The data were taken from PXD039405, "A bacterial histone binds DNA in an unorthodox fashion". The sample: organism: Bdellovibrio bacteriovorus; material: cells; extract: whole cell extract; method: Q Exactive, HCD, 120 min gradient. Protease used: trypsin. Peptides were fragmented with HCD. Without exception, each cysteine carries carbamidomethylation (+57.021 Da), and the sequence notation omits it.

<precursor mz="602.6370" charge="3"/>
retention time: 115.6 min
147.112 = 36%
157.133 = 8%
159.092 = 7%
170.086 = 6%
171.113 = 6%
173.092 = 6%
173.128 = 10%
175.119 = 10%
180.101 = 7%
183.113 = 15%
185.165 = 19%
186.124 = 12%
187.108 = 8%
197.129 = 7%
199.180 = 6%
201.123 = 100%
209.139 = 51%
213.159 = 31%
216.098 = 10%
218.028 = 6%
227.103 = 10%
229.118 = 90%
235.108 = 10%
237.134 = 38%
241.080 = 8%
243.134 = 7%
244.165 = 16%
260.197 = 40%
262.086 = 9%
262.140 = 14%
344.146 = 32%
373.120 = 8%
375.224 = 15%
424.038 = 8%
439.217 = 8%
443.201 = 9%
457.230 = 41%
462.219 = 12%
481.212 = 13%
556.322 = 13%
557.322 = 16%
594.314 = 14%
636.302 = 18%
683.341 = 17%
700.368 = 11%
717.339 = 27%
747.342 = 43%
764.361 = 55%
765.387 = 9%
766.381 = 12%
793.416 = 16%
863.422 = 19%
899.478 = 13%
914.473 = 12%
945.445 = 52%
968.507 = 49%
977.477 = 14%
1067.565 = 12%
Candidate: LDLDISATNVQNM(ox)IDK
Reliability: secure
Alternative assignments: -
Calculated mass: 1804.8877 Da | Matched intensity: 38% | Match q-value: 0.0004 | Protein: Uncharacterized protein (Bd2212, Q6ML11) | Protein positions: 676-691 | Measured neutral mass: 1804.889 Da | Order not shown by the fragments: L1-D2, L3-D4, I5-T8, N12-M13
Fragment matches: 147.11 -> y_1 | 201.12 -> a_2 | 229.12 -> b_2 | 262.14 -> y_2 | 344.15 -> internal DLD | 375.22 -> y_3 | 439.22 -> b_4-H2O | 457.23 -> b_4 | 636.30 -> y_5 | 764.36 -> y_6 | 863.42 -> y_7 | 977.48 -> y_8